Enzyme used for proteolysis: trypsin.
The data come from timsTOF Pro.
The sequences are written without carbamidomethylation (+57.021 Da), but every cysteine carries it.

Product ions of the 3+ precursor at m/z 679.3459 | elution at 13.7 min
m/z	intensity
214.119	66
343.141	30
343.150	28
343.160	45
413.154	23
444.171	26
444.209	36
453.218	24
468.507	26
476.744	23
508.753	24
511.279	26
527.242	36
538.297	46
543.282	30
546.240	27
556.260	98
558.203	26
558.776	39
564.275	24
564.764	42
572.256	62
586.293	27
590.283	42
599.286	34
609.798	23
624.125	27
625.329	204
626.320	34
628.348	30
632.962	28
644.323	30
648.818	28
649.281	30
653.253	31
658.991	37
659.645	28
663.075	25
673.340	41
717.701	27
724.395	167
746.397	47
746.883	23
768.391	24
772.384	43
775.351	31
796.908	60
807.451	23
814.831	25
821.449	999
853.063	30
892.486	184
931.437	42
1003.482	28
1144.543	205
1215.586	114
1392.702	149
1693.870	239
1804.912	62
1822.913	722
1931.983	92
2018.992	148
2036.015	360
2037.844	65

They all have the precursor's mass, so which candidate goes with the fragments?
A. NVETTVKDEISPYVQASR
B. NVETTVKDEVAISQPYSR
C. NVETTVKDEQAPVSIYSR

The answer is C. Tally of matched b and y ions: 10 for A, 10 for B and 17 for C.

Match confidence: high, 99%
Assignments: 821.449 [y7]; 1822.913 [y16]; 2036.015 [precursor]; 1693.870 [y15]; 1144.543 [b10]; 625.329 [y5]; 892.486 [y8]; 724.395 [y6]; 1392.702 [y12]; 1215.586 [b11]; 214.119 [b2]; 1804.912 [y16-18]; 796.908 [y14(2+)]; 746.397 [y13(2+)]; 538.297 [y4]; 343.160 [b3]; 673.340 [precursor-18(3+)]; 527.242 [b5-18]; 444.209 [b4]; 599.286 [b11-18(2+)]; 626.320 [b6-18]; 644.323 [b6]; 444.171 [int. DEQA]; 508.753 [b9(2+)]